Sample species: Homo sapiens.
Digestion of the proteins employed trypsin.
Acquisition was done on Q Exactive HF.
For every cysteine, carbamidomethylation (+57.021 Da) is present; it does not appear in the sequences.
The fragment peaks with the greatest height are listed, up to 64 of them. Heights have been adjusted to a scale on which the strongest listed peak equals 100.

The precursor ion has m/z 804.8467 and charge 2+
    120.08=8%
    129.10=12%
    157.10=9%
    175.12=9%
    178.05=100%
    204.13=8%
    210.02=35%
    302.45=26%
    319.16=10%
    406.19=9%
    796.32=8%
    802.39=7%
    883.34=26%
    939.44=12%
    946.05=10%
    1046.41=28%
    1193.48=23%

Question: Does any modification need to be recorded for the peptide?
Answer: Yes, modified as follows: deamidation on Q11 and deamidation on N13.

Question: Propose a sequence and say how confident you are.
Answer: VGATSFYSTCQ[Deamidated]SN[Deamidated]GK
Probability: 95%

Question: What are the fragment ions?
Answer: 120.08 immonium F | 129.10 a2 | 157.10 b2 | 204.13 y2 | 319.16 y3 | 406.19 y4 | 796.32 y7 | 883.34 y8 | 1046.41 y9 | 1193.48 y10

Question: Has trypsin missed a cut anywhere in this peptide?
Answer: No, none.

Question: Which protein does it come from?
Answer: Complement C1s subcomponent (C1S, P09871), residues 332 to 346.

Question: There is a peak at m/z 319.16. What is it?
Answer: m/z 319.16 = y3; the last 3 residues (NGK), charge 1+.

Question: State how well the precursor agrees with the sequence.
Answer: A theoretical m/z of 804.8460 puts the error at +0.9 ppm.